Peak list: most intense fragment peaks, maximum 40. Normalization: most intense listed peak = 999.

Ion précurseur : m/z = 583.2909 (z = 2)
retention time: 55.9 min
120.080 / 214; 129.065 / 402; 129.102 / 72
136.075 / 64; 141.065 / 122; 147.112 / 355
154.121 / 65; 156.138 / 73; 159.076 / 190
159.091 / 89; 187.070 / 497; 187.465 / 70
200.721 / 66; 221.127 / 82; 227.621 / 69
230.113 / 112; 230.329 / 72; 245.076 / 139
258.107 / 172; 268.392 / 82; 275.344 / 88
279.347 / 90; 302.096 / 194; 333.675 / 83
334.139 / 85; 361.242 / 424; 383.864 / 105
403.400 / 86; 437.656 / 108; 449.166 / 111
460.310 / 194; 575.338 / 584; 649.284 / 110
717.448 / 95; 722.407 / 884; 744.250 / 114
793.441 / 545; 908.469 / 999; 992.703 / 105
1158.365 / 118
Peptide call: AGEDAFDVTLK
Confidence: high
Mods: none
Molecular formula: C51H80N12O19
Monoisotopic mass: 1164.5663 Da
Mass error: +0.8 ppm
Intensity explained: 76%
Cleavages seen: 8 of 10
Organism: Candidatus Thiodictyon
Order not fixed by the main ion series: A1-G2, T9-L10
What each peak is: y1 147.11 | y3 361.24 | y4 460.31 | y5 575.34 | y6 722.41 | y7 793.44 | y8 908.47 | b2 129.07 | b3 258.11 | y1-18 129.10 | a3 230.11 | int(GE-28) 159.08 | int(GE) 187.07 | int(ED) 245.08 | int(GED) 302.10 | int(DAF) 334.14 | int(DAFD) 449.17 | imm F 120.08

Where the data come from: The sample derives from Candidatus Thiodictyon syntrophicum str. Cad16. The sample: strain: Cad16T; genome: GCA_002813775.1; material: cells from in situ dialysis bag culture; medium: autotrophic Pfennig's medium II; setting: Lake Cadagno chemocline, in situ. Digestion of the proteins employed trypsin. Instrument used: Q Exactive. Fragmentation used: HCD.